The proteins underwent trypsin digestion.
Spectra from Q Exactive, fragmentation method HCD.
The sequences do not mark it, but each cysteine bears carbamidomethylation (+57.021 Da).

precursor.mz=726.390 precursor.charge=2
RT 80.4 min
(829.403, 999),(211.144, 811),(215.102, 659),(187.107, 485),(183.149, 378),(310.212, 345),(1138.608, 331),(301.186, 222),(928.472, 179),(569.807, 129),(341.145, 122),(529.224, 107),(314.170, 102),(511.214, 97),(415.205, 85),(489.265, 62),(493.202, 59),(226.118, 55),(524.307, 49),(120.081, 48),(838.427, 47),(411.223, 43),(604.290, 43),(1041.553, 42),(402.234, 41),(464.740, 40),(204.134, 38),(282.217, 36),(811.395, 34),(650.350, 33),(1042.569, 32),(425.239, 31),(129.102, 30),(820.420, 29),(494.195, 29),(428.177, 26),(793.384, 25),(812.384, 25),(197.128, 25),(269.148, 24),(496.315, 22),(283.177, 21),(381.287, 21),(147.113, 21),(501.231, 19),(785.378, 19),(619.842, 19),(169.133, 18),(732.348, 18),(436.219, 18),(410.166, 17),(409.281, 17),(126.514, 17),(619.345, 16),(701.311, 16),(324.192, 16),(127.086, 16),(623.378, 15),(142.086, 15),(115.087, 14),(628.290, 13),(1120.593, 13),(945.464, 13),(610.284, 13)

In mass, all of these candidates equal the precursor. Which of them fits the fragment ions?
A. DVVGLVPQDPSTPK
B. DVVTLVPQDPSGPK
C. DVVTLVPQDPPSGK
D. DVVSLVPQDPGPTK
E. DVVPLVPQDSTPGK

Option E: DVVPLVPQDSTPGK. Looking at matched b and y ions, we get 6 for A, 7 for B, 7 for C, 7 for D and 20 for E.

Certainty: 0.99
Explained peaks: 147.113 [y1 +K], 204.134 [y2 +G], 301.186 [y3 +P], 402.234 [y4 +T], 489.265 [y5 +S], 604.290 [y6 +D], 732.348 [y7 +Q], 829.403 [y8 +P], 415.205 [y8^2], 928.472 [y9 +V], 464.740 [y9^2], 1041.553 [y10 +L], 1138.608 [y11 +P], 569.807 [y11^2], 619.345 [y12^2 +V], 215.102 [b2 +DV], 314.170 [b3 +V], 411.223 [b4 +P], 524.307 [b5 +L], 623.378 [b6 +V], 129.102 [y1-18], 283.177 [y3-18], 811.395 [y8-18], 812.384 [y8-17], 1120.593 [y11-18], 187.107 [a2], 496.315 [a5], 169.133 [VP-28 internal], 183.149 [PL-28 internal], 197.128 [VP internal], 211.144 [PL internal], 226.118 [PQ internal], 310.212 [VPL internal], 341.145 [PQD internal], 409.281 [VVPL internal], 428.177 [PQDS internal], 529.224 [PQDST internal], 650.350 [PLVPQD internal], 619.842 [y12^2+i]